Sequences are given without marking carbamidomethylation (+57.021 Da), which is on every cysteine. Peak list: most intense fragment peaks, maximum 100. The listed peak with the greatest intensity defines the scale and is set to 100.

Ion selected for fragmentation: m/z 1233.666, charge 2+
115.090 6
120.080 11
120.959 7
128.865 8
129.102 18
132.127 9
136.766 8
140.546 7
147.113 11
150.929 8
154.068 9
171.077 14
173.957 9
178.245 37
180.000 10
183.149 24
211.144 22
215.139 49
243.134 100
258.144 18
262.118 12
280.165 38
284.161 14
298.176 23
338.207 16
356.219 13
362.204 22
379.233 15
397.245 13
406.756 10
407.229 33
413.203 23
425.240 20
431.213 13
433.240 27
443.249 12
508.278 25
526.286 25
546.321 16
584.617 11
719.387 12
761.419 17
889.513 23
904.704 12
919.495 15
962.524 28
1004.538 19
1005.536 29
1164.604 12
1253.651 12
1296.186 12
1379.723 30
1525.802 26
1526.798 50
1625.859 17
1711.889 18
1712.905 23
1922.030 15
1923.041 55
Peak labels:
147.113  y(1) +K
362.204  y(3) +SQ
433.240  y(4) +A
546.321  y(5) +I
761.419  y(7) +TN
889.513  y(8) +K
1004.538  y(9) +D
1379.723  y(12) +FN(+0.98)I
1526.798  y(13) +F
1625.859  y(14) +V
1712.905  y(15) +S
1923.041  y(17) +PI
243.134  b(2) +EL
356.219  b(3) +I
443.249  b(4) +S
129.102  y(1)-H2O
258.144  y(2)-NH3
338.207  b(3)-H2O
425.240  b(4)-H2O
526.286  b(5)-H2O
215.139  a(2)
183.149  PI-CO internal
211.144  PI internal
280.165  PIS-H2O internal
298.176  PIS internal
397.245  PISV internal
120.080  Imm-F
Call: ELISTPISVFFN(+0.98)IDKTNIASQK, 85%
Bonds covered: 15 of 21 | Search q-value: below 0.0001

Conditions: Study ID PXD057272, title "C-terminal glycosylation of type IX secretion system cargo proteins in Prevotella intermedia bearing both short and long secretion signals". The sample was prepared from Prevotella intermedia ATCC 25611 = DSM 20706. Sample conditions: strain: ATCC 25611; medium: brain-heart infusion and tryptic soy broth with hemin, vitamin K and cysteine; time: 24 h growth. enzyme=trypsin. The instrument was Orbitrap Fusion Lumos.